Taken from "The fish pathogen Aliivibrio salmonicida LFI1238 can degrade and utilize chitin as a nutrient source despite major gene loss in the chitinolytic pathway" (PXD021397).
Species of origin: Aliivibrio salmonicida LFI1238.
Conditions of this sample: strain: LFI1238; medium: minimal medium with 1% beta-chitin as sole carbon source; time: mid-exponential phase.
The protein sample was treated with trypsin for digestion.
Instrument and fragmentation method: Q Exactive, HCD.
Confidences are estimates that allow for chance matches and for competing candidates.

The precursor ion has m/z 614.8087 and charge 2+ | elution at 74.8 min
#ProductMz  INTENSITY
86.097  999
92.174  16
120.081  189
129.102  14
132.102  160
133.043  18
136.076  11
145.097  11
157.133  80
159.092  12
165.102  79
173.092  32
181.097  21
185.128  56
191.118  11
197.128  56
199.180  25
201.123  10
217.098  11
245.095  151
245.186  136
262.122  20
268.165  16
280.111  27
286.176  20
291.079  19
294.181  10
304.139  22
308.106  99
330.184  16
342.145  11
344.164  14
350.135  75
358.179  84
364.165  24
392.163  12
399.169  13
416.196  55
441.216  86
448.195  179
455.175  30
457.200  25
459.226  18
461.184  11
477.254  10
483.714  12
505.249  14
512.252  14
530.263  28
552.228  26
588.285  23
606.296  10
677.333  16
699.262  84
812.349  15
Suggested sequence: FC(+57.02)FPM(+15.99)LTALI
Assignment confidence: very high, 99%
Modified residues: carbamidomethylation on C2 and oxidation on M5; Chemical formula: C58H89N11O14S2; Monoisotopic mass: 1227.6032 Da; Protein match: N-acetyl-gamma-glutamyl-phosphate reductase (argC, B6EMN6); Location: 325-334; Order taken from the database: F1-C2, T7-A8
Peak identities:
m/z 86.097: immonium L/I
m/z 120.081: immonium F
m/z 132.102: y1
m/z 133.043: immonium C(cam)
m/z 145.097: TA-CO internal
m/z 157.133: AL-CO internal
m/z 173.092: TA internal
m/z 185.128: AL internal
m/z 245.095: PM(+15.99) internal
m/z 245.186: y2
m/z 268.165: LTA-H2O internal
m/z 280.111: a2
m/z 286.176: LTA internal
m/z 308.106: b2
m/z 358.179: PM(+15.99)L internal
m/z 392.163: FPM(+15.99) internal
m/z 455.175: b3
m/z 459.226: PM(+15.99)LT internal
m/z 505.249: FPM(+15.99)L internal
m/z 530.263: PM(+15.99)LTA internal
m/z 552.228: b4
m/z 606.296: prec-NH3(2+)
m/z 699.262: b5
m/z 812.349: b6